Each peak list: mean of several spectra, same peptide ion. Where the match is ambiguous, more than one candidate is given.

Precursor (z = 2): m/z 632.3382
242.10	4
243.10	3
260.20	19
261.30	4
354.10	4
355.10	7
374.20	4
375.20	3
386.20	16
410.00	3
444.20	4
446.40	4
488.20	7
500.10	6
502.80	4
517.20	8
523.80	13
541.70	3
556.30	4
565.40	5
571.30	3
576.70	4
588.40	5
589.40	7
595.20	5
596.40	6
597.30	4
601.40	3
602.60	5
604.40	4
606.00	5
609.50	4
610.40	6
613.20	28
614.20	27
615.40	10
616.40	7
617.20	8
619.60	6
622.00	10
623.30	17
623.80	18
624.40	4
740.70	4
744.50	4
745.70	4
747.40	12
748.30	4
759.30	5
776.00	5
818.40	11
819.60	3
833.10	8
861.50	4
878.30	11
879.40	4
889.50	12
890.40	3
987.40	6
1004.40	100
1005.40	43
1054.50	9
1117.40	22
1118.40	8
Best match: RNDFTLAADLK
Probability correct: 0.99
Not ruled out: none found
PTMs: none | Matched intensity: 57% | Protein match: Heat shock protein 104 (hsp104, O94641) | Taxon: Schizosaccharomyces pombe | Order not fixed by the main ion series: R1-D3, F4-L6
Assignments: 242.10 y2-H2O, 260.20 y2, 386.20 b3, 446.40 y4, 517.20 y5, 613.20 y6-NH3, 617.20 b5-NH3, 623.30 prec-H2O++, 747.40 b6, 748.30 b6 isotope, 818.40 b7, 819.60 b7 isotope, 878.30 y8, 879.40 y8 isotope, 889.50 b8, 890.40 b8 isotope, 987.40 b9-NH3, 1004.40 b9, 1005.40 b9 isotope, 1117.40 b10, 1118.40 b10 isotope

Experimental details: Sample from Schizosaccharomyces pombe. Which fragmentation method? CID. Fragment tolerance: 0.5 m/z.